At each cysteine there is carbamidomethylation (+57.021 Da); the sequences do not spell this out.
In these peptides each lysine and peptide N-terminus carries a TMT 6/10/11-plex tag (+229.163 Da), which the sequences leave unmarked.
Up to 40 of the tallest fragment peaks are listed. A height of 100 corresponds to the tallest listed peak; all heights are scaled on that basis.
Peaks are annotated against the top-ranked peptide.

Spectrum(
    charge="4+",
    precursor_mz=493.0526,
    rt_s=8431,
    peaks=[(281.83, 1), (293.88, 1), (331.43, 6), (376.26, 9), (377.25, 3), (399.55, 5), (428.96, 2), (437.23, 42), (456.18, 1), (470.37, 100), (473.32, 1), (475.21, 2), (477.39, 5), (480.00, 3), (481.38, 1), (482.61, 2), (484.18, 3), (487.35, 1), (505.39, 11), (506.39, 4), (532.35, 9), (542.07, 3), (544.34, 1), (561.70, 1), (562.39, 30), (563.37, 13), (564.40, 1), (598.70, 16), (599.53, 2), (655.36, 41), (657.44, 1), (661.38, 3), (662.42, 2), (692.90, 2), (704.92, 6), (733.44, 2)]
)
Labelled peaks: 376.26 -> y1 | 505.39 -> y2 | 562.39 -> y3 | 661.38 -> y4 | 331.43 -> y4++ | 480.00 -> y7++ | 655.36 -> b4 | 542.07 -> b9++ | 598.70 -> b10++ | 704.92 -> b12++ | 377.25 -> y1 M+1 | 563.37 -> y3 M+1
Match: RPN[Deamidated]GVSAVALLVGEK
ID confidence: 80%
Competing matches: another sequence or form (20%)

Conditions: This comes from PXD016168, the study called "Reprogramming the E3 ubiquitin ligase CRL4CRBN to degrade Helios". Sample origin: Homo sapiens. Digest: trypsin. Instrument: Orbitrap Fusion Lumos; fragmentation: CID. Fragment m/z values are accurate only to about 0.5.